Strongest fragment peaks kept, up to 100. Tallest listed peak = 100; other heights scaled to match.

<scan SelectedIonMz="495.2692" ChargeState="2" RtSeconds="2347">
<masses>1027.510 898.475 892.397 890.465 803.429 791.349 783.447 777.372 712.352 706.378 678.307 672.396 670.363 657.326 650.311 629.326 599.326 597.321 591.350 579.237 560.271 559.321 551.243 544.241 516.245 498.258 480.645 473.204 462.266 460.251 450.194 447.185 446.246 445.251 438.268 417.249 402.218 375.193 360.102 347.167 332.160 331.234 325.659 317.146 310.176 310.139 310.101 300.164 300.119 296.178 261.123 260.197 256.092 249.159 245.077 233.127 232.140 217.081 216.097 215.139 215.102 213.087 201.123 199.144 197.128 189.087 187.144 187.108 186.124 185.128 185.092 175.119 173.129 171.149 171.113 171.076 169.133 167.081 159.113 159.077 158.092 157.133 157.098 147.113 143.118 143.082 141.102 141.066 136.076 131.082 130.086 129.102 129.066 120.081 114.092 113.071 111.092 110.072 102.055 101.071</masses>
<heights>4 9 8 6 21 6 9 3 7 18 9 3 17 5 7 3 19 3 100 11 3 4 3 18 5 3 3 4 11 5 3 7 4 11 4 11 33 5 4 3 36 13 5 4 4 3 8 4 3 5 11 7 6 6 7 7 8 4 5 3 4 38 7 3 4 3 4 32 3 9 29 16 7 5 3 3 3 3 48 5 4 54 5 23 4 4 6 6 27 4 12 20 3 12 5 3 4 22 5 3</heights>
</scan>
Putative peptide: VSPDPYAIK 0.99
Calculated monoisotopic mass: 988.5229 Da | Bond coverage: 7 of 8 | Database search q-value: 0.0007 | Neutral mass: 988.524 Da | Order not fixed by the main ion series: P5-Y6
Matched peaks: 147.113 = y1; 260.197 = y2; 331.234 = y3; 591.350 = y5; 296.178 = y5^2; 706.378 = y6; 803.429 = y7; 402.218 = y7^2; 890.465 = y8; 187.108 = b2; 129.102 = y1-18; 130.086 = y1-17; 159.113 = a2; 300.119 = internal-SPD; 310.139 = internal-PDP; 332.160 = internal-PYA; 447.185 = internal-DPYA; 473.204 = internal-PDPY; 544.241 = internal-PDPYA; 657.326 = internal-PDPYAI; 136.076 = Y immonium

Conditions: The material is from Drosophila melanogaster. Digestion enzyme: trypsin. Acquisition details: instrument Q Exactive, fragmentation HCD.